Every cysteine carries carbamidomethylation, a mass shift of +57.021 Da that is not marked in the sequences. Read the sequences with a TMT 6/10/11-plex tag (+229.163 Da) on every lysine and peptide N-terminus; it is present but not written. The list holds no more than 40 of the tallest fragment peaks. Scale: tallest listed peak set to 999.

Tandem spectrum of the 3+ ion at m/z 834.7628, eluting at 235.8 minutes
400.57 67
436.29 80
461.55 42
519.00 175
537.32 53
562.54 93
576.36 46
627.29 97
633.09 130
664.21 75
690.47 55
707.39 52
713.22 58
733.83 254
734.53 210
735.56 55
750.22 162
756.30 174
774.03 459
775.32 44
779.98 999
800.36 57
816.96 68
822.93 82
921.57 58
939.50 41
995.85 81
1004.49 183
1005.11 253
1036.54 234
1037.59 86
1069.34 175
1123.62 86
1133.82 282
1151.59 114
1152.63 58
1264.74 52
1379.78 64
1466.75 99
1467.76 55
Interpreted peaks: 939.50 y6, 1123.62 y8, 562.54 y8++, 627.29 b5, 921.57 b7, 1151.59 b9, 576.36 b9++, 1264.74 b10, 633.09 b10++, 1379.78 b11, 690.47 b11++, 1004.49 b15++, 1069.34 b16++, 1133.82 b17++, 779.98 b18+++, 816.96 b14-H2O++, 519.00 y7++ or b8++, 733.83 y11++ or b12++, 995.85 b15-H2O++ or b15-NH3++, 1036.54 y7 or b8, 1466.75 y11 or b12, 1152.63 b9 M+1
Rank 1: GIGGIFFDDLDSPSKEEAF, 0.99
Chemical formula: C109[13C]8H174N22[15N]2O36; Theoretical neutral mass: 2501.2732 Da; Error: -2.6 ppm; Intensity explained: 63%; Cleavages seen: 10 of 18; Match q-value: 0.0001; Protein's organism: Rattus norvegicus; Neutral mass: 2501.267 Da

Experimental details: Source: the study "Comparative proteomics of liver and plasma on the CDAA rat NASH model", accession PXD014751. Sample species: Rattus norvegicus. Experimental condition: strain: Han Wistar (RjHan:WI); time: 12 weeks on diet; diet: CDAA and CSAA animals mixed in one TMT plex. Proteolytic enzyme: trypsin. Fragmentation was carried out by CID, with Orbitrap Fusion Lumos as the instrument. Fragment m/z values are accurate only to about 0.5.